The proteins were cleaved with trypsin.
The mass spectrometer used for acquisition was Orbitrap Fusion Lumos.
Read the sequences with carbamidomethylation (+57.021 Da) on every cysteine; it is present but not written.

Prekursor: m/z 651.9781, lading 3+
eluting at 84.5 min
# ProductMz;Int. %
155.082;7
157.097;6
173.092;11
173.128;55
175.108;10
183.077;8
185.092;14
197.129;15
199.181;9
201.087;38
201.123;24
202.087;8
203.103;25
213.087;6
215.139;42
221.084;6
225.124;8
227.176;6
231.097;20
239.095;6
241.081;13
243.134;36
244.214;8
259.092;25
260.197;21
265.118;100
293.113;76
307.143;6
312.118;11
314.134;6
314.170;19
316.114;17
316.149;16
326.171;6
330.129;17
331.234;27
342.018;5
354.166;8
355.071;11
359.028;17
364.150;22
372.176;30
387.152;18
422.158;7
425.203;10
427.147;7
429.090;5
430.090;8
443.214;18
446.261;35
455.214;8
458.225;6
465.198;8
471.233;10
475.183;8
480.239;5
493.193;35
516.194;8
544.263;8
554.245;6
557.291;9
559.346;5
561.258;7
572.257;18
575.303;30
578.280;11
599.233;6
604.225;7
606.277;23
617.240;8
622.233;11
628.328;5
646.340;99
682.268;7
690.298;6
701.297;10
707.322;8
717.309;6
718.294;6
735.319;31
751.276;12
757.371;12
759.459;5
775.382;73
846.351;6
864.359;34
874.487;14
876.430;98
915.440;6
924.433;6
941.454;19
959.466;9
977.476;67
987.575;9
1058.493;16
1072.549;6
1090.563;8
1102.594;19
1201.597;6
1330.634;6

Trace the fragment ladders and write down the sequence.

The 3+ precursor at m/z 651.9781 corresponds to a neutral mass of 1952.912 Da.

The y ladder begins at 19.018 (water plus a proton) and is read from the C-terminus:
y2 260.197: +241.179 = a gap (could be K + L/I, in either order)
y3 331.234: +71.037 = A
y4 446.261: +115.027 = D
y5 575.303: +129.042 = E
y6 646.340: +71.037 = A
y7 775.382: +129.042 = E
y8 876.430: +101.048 = T
y9 977.476: +101.046 = T
y10 1090.563: +113.087 = L/I
Last y ion to whole peptide (MH+): 863.36 = a gap of unknown composition

b ladder, read from the N-terminal end, beginning with a proton (1.007):
b2 293.113: +292.106 = a gap (could be E + Y, in either order)
b3 364.150: +71.037 = A
b4 493.193: +129.043 = E
b5 606.277: +113.084 = L/I
b6 735.319: +129.042 = E
b7 864.359: +129.040 = E

Result: [292.106]AELEELTTEAEDA[241.179], incomplete where a mass is shown. Read L as L or I.

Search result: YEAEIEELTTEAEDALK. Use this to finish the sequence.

Gap 292.106 -> YE (292.106)
Gap 241.179 -> LK (241.179)
Whole peptide: calculated 1952.910 Da, measured 1952.912.

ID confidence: 0.99
Peak assignments: 173.092 = internal EA-CO | 175.108 = internal TT-CO | 183.077 = internal EA-H2O | 185.092 = internal TT-H2O | 197.129 = internal LT-H2O | 201.087 = internal EA | 203.103 = internal TT | 213.087 = internal TE-H2O | 215.139 = internal LT | 225.124 = internal EI-H2O | 231.097 = internal TE | 241.081 = internal EE-H2O | 243.134 = internal EI | 259.092 = internal EE | 260.197 = y2 | 265.118 = a2 | 293.113 = b2 | 312.118 = internal EAE-H2O | 314.170 = internal AEI | 316.114 = internal AED | 330.129 = internal EAE | 331.234 = y3 | 354.166 = internal EIE-H2O | 364.150 = b3 | 372.176 = internal EIE | 387.152 = internal AEDA | 443.214 = internal EAEI | 446.261 = y4 | 465.198 = a4 | 475.183 = b4-H2O | 480.239 = y9-H2O++ | 493.193 = b4 | 557.291 = y5-H2O | 575.303 = y5 | 578.280 = a5 | 606.277 = b5 | 628.328 = y6-H2O | 646.340 = y6 | 707.322 = a6 | 717.309 = b6-H2O | 735.319 = b6 | 757.371 = y7-H2O | 775.382 = y7 | 846.351 = b7-H2O | 864.359 = b7 | 876.430 = y8 | 959.466 = y9-H2O | 977.476 = y9 | 1072.549 = y10-H2O | 1090.563 = y10 | 1201.597 = y11-H2O | 1330.634 = y12-H2O